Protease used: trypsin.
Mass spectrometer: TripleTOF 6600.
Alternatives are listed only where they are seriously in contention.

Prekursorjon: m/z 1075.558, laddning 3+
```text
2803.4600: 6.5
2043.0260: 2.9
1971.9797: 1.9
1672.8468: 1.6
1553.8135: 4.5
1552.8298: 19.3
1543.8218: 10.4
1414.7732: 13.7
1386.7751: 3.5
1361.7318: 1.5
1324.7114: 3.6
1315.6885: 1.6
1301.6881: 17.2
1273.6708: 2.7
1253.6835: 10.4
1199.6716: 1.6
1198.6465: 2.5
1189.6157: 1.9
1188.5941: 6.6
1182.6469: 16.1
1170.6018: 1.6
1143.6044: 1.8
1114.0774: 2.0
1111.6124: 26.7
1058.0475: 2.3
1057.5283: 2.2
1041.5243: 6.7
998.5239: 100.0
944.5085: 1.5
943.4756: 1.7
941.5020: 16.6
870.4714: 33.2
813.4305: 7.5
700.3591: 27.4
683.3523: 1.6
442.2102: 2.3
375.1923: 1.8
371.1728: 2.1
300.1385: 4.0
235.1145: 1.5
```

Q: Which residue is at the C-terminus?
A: R, that is, arginine.

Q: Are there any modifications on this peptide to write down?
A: The answer is no.

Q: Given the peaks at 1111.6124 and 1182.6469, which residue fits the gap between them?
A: The step is 71.0345; alanine (A) has residue mass 71.0371 and matches it.

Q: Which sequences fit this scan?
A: ESALGAGAREVFLIEEPMAAAIGAGLPVEEAR - very high, 99%

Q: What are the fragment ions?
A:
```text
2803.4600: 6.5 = n/a
2043.0260: 2.9 = b20
1971.9797: 1.9 = b19
1672.8468: 1.6 = b16
1553.8135: 4.5 = n/a
1552.8298: 19.3 = y16
1543.8218: 10.4 = b15
1414.7732: 13.7 = b14
1386.7751: 3.5 = a14
1361.7318: 1.5 = n/a
1324.7114: 3.6 = y14
1315.6885: 1.6 = n/a
1301.6881: 17.2 = b13
1273.6708: 2.7 = n/a
1253.6835: 10.4 = y13
1199.6716: 1.6 = n/a
1198.6465: 2.5 = n/a
1189.6157: 1.9 = n/a
1188.5941: 6.6 = b12
1182.6469: 16.1 = y12
1170.6018: 1.6 = b12-H2O
1143.6044: 1.8 = n/a
1114.0774: 2.0 = b22++
1111.6124: 26.7 = y11
1058.0475: 2.3 = n/a
1057.5283: 2.2 = b21++
1041.5243: 6.7 = b11
998.5239: 100.0 = y10
944.5085: 1.5 = n/a
943.4756: 1.7 = n/a
941.5020: 16.6 = y9
870.4714: 33.2 = y8
813.4305: 7.5 = b9
700.3591: 27.4 = y6
683.3523: 1.6 = n/a
442.2102: 2.3 = internal PMAAA
375.1923: 1.8 = y3
371.1728: 2.1 = internal PMAA
300.1385: 4.0 = internal PMA
235.1145: 1.5 = n/a
```

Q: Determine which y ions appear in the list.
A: y3, y6, y8, y9, y10, y11, y12, y13, y14 and y16.

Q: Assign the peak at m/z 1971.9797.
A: Ion: b19. m/z: 1971.9797. Corresponds to the first 19 residues (ESALGAGAREVFLIEEPMA), charge 1+.

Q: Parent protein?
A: Cell shape-determining protein MreB (mreB, Q9RH83), residues 127 to 158.

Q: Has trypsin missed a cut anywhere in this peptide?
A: Total missed: 1 (after R9).